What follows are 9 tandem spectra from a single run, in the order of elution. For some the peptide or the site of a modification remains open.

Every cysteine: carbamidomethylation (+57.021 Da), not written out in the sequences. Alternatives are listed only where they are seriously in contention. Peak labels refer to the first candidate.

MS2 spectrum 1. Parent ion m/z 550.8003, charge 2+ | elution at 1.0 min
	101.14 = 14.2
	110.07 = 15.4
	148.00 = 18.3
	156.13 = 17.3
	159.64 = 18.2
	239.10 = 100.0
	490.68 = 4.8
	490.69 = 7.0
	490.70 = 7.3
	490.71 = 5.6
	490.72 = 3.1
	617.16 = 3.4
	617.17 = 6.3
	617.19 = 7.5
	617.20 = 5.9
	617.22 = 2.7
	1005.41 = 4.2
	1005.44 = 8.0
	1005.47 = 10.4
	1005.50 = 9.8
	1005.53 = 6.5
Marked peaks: no ion series assigned
Likeliest peptide: unidentified
Neutral mass: 1099.586 Da

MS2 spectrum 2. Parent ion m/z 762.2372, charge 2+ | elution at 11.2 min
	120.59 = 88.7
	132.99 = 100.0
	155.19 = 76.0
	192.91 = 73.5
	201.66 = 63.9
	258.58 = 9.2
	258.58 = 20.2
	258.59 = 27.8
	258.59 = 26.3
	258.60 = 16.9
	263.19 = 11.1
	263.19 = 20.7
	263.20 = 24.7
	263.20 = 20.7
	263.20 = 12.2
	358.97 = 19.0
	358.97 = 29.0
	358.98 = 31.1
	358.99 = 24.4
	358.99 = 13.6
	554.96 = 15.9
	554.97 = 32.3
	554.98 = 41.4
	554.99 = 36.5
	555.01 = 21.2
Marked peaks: no ion series assigned
Likeliest peptide: no peptide assigned
Neutral mass: 1522.460 Da

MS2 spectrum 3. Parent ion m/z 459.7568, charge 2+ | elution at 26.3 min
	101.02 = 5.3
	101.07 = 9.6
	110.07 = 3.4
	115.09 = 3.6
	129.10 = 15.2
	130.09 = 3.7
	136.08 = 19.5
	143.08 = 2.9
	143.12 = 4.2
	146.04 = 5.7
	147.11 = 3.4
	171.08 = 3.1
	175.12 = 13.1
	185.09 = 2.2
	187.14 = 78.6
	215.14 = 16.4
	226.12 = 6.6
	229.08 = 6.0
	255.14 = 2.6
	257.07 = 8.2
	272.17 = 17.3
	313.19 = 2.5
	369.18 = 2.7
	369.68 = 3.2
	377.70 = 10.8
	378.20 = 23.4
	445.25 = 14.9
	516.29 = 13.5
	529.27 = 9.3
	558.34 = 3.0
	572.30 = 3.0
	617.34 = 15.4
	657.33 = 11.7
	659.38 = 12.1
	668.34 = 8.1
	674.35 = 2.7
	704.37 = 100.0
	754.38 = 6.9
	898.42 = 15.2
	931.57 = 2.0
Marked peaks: y1 +R at 175.12; y4 +AQA at 445.25; y5 +A at 516.29; y6 +T at 617.34; y7 +S at 704.37; b2 +TL at 215.14; a2 at 187.14; int(AA-CO) at 115.09; int(AA) at 143.08; Imm-Q at 101.07
Likeliest peptide: TLSTAAQAR (prob. 80%)
Neutral mass: 917.499 Da

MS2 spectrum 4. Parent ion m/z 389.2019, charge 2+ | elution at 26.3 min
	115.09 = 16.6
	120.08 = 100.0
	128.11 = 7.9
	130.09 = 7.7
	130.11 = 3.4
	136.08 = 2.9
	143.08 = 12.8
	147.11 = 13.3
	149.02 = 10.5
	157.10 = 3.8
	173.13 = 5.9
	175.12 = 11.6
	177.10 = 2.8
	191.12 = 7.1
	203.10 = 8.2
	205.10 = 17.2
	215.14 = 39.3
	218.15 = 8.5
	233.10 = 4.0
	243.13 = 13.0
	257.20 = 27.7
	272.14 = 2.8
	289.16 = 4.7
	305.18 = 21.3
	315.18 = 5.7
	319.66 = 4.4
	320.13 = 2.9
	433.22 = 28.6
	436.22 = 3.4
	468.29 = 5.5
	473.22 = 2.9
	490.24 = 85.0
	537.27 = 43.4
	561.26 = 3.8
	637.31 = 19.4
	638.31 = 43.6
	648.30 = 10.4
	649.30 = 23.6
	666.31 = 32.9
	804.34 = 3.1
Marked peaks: y1 +K at 147.11; y2 +A at 218.15; y3 +S at 305.18; b2 +TL at 215.14; b4 +EE at 473.22; y1-NH3 at 130.09
Likeliest peptide: TLEESAK (prob. 65%)
Neutral mass: 776.389 Da
Likely co-fragmented peptide: AAFGGSGGR [z=2] - b2 at 143.08; y1 at 175.12; y3 at 289.16; y5 at 433.22; y6 at 490.24; y7 at 637.31

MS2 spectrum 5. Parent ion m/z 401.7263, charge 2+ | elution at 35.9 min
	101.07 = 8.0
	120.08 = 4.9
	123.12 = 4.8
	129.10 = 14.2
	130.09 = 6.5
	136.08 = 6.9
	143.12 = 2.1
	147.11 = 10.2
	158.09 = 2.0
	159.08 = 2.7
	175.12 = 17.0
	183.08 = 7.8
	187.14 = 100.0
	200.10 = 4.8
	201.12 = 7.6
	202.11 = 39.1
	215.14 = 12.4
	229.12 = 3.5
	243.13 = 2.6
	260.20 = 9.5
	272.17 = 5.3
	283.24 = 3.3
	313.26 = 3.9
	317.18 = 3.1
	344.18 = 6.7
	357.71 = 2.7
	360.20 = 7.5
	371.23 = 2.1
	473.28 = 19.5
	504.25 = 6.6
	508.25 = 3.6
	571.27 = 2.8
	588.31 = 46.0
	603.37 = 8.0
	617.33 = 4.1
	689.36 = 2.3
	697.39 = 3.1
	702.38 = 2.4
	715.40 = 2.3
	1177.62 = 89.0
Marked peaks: y1 +R at 175.12; y3 +AN at 360.20; y4 +L at 473.28; y6 +SE at 689.36; b2 +IS at 201.12; y1-NH3 at 158.09
Likeliest peptide: ISELANR (prob. 85%)
Precursor mass error: +4.5 ppm; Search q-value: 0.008; Neutral mass: 801.438 Da

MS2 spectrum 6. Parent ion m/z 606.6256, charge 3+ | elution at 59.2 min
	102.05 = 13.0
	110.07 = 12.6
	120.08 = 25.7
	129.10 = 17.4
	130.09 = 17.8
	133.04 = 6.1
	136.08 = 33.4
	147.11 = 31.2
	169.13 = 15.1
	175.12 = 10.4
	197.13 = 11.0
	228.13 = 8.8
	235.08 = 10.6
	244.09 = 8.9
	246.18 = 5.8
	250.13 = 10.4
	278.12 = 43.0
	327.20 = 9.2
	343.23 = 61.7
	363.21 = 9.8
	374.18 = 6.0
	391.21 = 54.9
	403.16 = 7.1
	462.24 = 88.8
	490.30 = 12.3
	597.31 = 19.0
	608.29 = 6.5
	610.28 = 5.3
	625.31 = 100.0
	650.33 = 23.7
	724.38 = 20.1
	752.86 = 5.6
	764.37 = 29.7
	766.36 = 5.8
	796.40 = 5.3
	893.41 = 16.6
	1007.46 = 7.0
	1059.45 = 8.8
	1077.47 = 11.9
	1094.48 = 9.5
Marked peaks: no ion series assigned
Likeliest peptide: no reliable match
Neutral mass: 1816.855 Da

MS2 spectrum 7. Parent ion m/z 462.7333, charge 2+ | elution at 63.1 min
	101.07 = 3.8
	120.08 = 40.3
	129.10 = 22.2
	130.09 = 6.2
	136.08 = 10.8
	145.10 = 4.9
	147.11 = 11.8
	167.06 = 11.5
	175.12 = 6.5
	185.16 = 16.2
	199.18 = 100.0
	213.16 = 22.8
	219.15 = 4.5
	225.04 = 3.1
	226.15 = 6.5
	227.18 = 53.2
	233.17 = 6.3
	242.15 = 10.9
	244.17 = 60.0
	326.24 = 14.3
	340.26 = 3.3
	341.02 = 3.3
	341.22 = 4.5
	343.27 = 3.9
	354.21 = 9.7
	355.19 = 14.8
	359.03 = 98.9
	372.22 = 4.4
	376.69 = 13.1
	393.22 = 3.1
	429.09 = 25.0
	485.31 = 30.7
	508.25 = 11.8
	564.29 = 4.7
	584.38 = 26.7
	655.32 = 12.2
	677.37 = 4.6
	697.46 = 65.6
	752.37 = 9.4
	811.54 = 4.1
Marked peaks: y1 +R at 175.12; y3 +AF at 393.22; y4 +D at 508.25; y5 +F at 655.32; y6 +P at 752.37; y6++ at 376.69; a2 at 145.10; a3 at 242.15; Imm-F at 120.08
Likeliest peptide: ATPFDAFR (prob. 90%)
Precursor mass error: +2.1 ppm; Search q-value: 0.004; Neutral mass: 923.452 Da
Likely co-fragmented peptide: LLLVIQPK [z=2] - y1 at 147.11; b2 at 227.18; y2 at 244.17; b3 at 340.26; y3 at 372.22; y4 at 485.31; y5 at 584.38; y6 at 697.46

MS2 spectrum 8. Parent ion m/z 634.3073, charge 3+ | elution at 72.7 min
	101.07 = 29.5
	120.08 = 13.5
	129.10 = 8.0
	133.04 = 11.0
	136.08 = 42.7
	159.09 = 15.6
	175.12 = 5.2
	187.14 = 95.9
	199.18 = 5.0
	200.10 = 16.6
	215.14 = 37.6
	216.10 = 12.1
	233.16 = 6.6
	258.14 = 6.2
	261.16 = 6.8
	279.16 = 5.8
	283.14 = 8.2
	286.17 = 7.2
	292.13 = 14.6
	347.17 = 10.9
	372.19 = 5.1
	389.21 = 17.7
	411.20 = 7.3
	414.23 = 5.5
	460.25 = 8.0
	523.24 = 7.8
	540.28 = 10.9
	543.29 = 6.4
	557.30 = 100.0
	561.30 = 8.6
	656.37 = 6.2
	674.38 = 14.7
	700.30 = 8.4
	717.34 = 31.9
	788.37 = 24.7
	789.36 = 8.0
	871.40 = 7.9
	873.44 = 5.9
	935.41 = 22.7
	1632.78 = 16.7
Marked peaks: no ion series assigned
Likeliest peptide: unassigned
Neutral mass: 1899.900 Da
Part of the spectrum fits: TLAQFLYQM(ox)ACPANQK [z=3] - b2 at 215.14; b3 at 286.17; y3 at 389.21; b4 at 414.23; y4 at 460.25; y5 at 557.30; b5 at 561.30; b6 at 674.38; y6 at 717.34; y7 at 788.37; y8 at 935.41

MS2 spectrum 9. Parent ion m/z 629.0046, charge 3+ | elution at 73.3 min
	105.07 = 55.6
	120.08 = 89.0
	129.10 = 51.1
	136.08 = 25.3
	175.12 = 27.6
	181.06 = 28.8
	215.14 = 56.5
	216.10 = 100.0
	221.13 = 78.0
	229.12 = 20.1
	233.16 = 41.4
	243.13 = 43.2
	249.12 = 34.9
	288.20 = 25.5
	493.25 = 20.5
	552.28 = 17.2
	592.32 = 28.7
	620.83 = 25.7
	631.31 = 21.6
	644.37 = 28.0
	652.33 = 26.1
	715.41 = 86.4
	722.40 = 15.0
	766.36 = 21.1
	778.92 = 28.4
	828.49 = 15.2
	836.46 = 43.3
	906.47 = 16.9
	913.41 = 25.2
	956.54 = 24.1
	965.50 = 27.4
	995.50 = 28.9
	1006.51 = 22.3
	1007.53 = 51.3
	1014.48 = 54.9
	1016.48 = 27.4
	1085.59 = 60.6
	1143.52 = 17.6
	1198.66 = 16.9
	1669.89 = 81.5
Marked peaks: y6 at 644.37; y7 +A at 715.41; y8 +L at 828.49; b2 +TI at 215.14; y1-H2O at 129.10; y11-NH3++ at 592.32
Likeliest peptide: TILNENLQMLAAESPLK (prob. 60%)
Neutral mass: 1883.992 Da

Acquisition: Sampled organism(s): Drosophila melanogaster. Proteomic analysis of sperm isolated from seminal vesicles of Drosophila melanogaster males to expand the sperm proteome. Sperm came from 7-day-old virgin and mated males, about 300 males pooled per replicate, with two biological replicates per condition planned. Sample details: strain: w1118; material: sperm from seminal vesicles; time: 7 days old; medium: cornmeal medium. Enzymatic digestion was performed using trypsin. Instrument of acquisition: Q Exactive.